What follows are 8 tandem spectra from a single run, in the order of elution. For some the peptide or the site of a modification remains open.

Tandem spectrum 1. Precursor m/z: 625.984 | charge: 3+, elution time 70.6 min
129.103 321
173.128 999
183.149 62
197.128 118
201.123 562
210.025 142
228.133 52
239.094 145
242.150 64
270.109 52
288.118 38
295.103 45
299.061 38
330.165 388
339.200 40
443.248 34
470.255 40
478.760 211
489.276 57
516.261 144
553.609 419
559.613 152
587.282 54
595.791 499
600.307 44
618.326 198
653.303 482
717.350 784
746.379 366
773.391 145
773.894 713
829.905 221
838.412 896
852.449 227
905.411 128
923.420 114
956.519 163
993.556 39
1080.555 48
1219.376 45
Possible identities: {"SLEIKDTC[Carbamidomethyl]RPLWSDR": "90%"}
Peak assignments:
129.103 321 unknown
173.128 999 a2
183.149 62 unknown
197.128 118 unknown
201.123 562 b2
210.025 142 unknown
228.133 52 unknown
239.094 145 unknown
242.150 64 unknown
270.109 52 unknown
288.118 38 unknown
295.103 45 unknown
299.061 38 unknown
330.165 388 b3
339.200 40 unknown
443.248 34 b4
470.255 40 unknown
478.760 211 unknown
489.276 57 unknown
516.261 144 y12^3+
553.609 419 unknown
559.613 152 unknown
587.282 54 y9-17^2+
595.791 499 y9^2+
600.307 44 unknown
618.326 198 unknown
653.303 482 y10^2+
717.350 784 y11^2+
746.379 366 unknown
773.391 145 y6
773.894 713 y12^2+
829.905 221 y13-17^2+
838.412 896 y13^2+
852.449 227 unknown
905.411 128 unknown
923.420 114 unknown
956.519 163 unknown
993.556 39 unknown
1080.555 48 unknown
1219.376 45 unknown

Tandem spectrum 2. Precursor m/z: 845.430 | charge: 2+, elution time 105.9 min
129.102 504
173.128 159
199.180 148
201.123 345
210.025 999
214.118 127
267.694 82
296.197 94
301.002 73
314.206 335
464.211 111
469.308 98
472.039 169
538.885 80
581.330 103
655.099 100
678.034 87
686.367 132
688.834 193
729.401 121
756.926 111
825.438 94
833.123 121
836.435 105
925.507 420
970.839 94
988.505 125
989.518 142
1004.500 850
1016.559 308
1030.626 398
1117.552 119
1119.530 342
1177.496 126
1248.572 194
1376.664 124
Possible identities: {"SLLKEDPSTMNWLR": "90%"}
Peak assignments:
129.102 504 unknown
173.128 159 a2
199.180 148 unknown
201.123 345 b2
210.025 999 unknown
214.118 127 unknown
267.694 82 unknown
296.197 94 b3-18
301.002 73 unknown
314.206 335 b3
464.211 111 unknown
469.308 98 unknown
472.039 169 unknown
538.885 80 unknown
581.330 103 unknown
655.099 100 unknown
678.034 87 unknown
686.367 132 b6
688.834 193 y11^2+
729.401 121 unknown
756.926 111 unknown
825.438 94 unknown
833.123 121 unknown
836.435 105 parent-18^2+
925.507 420 unknown
970.839 94 unknown
988.505 125 unknown
989.518 142 unknown
1004.500 850 y8
1016.559 308 unknown
1030.626 398 unknown
1117.552 119 unknown
1119.530 342 y9
1177.496 126 unknown
1248.572 194 y10
1376.664 124 y11

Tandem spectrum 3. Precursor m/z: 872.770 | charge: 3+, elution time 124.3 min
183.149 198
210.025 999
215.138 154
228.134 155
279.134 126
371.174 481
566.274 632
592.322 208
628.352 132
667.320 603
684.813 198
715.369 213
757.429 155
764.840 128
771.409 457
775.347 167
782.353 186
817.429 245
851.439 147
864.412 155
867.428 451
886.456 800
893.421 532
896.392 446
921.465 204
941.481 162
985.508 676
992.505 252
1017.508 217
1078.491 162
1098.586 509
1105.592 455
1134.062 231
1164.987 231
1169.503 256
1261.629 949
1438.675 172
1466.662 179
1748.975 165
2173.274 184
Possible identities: {"AVASNEVHIAILTQC[Carbamidomethyl]LNDTPMYR": "90%"}
Peak assignments:
183.149 198 unknown
210.025 999 unknown
215.138 154 unknown
228.134 155 unknown
279.134 126 unknown
371.174 481 unknown
566.274 632 y4
592.322 208 unknown
628.352 132 unknown
667.320 603 y5
684.813 198 unknown
715.369 213 unknown
757.429 155 unknown
764.840 128 unknown
771.409 457 unknown
775.347 167 unknown
782.353 186 y6
817.429 245 unknown
851.439 147 unknown
864.412 155 unknown
867.428 451 unknown
886.456 800 unknown
893.421 532 unknown
896.392 446 y7
921.465 204 b9
941.481 162 unknown
985.508 676 unknown
992.505 252 b10
1017.508 217 b19-17^2+
1078.491 162 unknown
1098.586 509 unknown
1105.592 455 b11
1134.062 231 unknown
1164.987 231 unknown
1169.503 256 y9
1261.629 949 unknown
1438.675 172 unknown
1466.662 179 unknown
1748.975 165 unknown
2173.274 184 unknown

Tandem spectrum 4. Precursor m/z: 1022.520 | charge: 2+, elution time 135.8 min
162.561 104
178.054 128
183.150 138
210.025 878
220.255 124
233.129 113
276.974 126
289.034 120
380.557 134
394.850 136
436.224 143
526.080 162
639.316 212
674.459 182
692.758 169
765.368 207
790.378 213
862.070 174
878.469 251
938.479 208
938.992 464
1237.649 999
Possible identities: {"PAPINDQAPYVILDTTMGK": "90%"}
Peak assignments:
162.561 104 unknown
178.054 128 unknown
183.150 138 unknown
210.025 878 unknown
220.255 124 unknown
233.129 113 unknown
276.974 126 unknown
289.034 120 unknown
380.557 134 unknown
394.850 136 unknown
436.224 143 y4
526.080 162 unknown
639.316 212 unknown
674.459 182 unknown
692.758 169 unknown
765.368 207 y7
790.378 213 b8-17
862.070 174 unknown
878.469 251 y8
938.479 208 y17^2+
938.992 464 unknown
1237.649 999 y11

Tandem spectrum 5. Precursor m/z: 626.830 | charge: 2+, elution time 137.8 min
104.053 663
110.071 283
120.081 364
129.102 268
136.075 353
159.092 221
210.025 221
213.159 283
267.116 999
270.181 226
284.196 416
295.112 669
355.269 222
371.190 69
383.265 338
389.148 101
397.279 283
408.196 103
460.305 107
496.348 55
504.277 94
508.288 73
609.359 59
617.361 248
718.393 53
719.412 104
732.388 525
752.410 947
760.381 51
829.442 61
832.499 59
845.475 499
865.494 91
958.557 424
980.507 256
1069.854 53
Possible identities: {"MYLLDIELSR": "90%"}
Peak assignments:
104.053 663 immonium M
110.071 283 unknown
120.081 364 unknown
129.102 268 unknown
136.075 353 immonium Y
159.092 221 unknown
210.025 221 unknown
213.159 283 unknown
267.116 999 a2
270.181 226 unknown
284.196 416 unknown
295.112 669 b2
355.269 222 unknown
371.190 69 unknown
383.265 338 unknown
389.148 101 unknown
397.279 283 unknown
408.196 103 b3
460.305 107 unknown
496.348 55 unknown
504.277 94 y4
508.288 73 unknown
609.359 59 unknown
617.361 248 y5
718.393 53 unknown
719.412 104 unknown
732.388 525 y6
752.410 947 unknown
760.381 51 unknown
829.442 61 unknown
832.499 59 unknown
845.475 499 y7
865.494 91 unknown
958.557 424 y8
980.507 256 unknown
1069.854 53 unknown

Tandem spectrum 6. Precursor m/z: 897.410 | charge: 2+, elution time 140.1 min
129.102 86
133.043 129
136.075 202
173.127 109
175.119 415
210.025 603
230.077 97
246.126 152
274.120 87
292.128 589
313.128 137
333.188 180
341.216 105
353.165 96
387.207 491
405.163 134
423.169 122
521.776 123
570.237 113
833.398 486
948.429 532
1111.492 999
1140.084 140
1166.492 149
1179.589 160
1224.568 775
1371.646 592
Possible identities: {"SGFMFLYDEEEIGTR": "99%"}
Peak assignments:
129.102 86 unknown
133.043 129 unknown
136.075 202 immonium Y
173.127 109 unknown
175.119 415 y1
210.025 603 unknown
230.077 97 unknown
246.126 152 unknown
274.120 87 b3-18
292.128 589 b3
313.128 137 unknown
333.188 180 y3
341.216 105 unknown
353.165 96 unknown
387.207 491 unknown
405.163 134 b4-18
423.169 122 b4
521.776 123 unknown
570.237 113 b5
833.398 486 y7
948.429 532 y8
1111.492 999 y9
1140.084 140 unknown
1166.492 149 unknown
1179.589 160 unknown
1224.568 775 y10
1371.646 592 y11

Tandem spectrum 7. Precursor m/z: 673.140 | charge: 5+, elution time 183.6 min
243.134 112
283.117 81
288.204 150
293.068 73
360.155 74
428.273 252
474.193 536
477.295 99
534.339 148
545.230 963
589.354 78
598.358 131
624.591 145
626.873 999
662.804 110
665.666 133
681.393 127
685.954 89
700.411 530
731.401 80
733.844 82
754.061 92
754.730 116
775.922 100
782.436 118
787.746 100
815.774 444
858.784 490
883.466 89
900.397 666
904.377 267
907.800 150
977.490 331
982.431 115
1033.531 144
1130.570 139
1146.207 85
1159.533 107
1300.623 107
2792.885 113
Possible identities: {"RSDDAPFDVVGHLGMSDYFGEIALLLDRPR": "90%"}
Peak assignments:
243.134 112 int(EI)
283.117 81 unknown
288.204 150 unknown
293.068 73 unknown
360.155 74 int(PFD)
428.273 252 y3
474.193 536 b4
477.295 99 y8^2+
534.339 148 unknown
545.230 963 b5
589.354 78 y10-18^2+
598.358 131 y10^2+
624.591 145 unknown
626.873 999 y11^2+
662.804 110 unknown
665.666 133 unknown
681.393 127 unknown
685.954 89 unknown
700.411 530 y12^2+
731.401 80 unknown
733.844 82 b14^2+
754.061 92 y20^3+
754.730 116 unknown
775.922 100 unknown
782.436 118 unknown
787.746 100 unknown
815.774 444 unknown
858.784 490 unknown
883.466 89 unknown
900.397 666 b17^2+
904.377 267 b8
907.800 150 unknown
977.490 331 unknown
982.431 115 unknown
1033.531 144 y18^2+
1130.570 139 y20^2+
1146.207 85 unknown
1159.533 107 b11
1300.623 107 unknown
2792.885 113 unknown

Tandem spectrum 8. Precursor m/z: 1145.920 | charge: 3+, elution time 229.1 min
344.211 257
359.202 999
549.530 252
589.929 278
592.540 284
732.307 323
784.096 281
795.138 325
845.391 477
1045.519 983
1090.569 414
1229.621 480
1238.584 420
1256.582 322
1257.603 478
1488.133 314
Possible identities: {"LSGLGYC[Carbamidomethyl]FSASLPPLLATAASEAISIIDEEPSR": "60%", "something unlisted": "40%"}
Peak assignments:
344.211 257 unknown
359.202 999 y3
549.530 252 unknown
589.929 278 unknown
592.540 284 unknown
732.307 323 y6
784.096 281 unknown
795.138 325 unknown
845.391 477 y7
1045.519 983 y9
1090.569 414 y21^2+
1229.621 480 y11
1238.584 420 b12-18
1256.582 322 b12
1257.603 478 unknown
1488.133 314 unknown

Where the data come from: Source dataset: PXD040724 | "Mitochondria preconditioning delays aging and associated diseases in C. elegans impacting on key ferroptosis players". The sample material stems from Caenorhabditis elegans. The study asks whether mild iron depletion, through frataxin silencing or the iron chelator bipyridine, protects C. elegans against hypoxia-, age- and proteotoxicity-induced neuromuscular decline, possibly by counteracting ferroptosis. Proteomics of worm lysates was used to examine the mechanism. Experimental condition: material: whole worms; extract: tryptic digest of worm lysate. The protease used was trypsin. What were the spectra measured on? Q Exactive.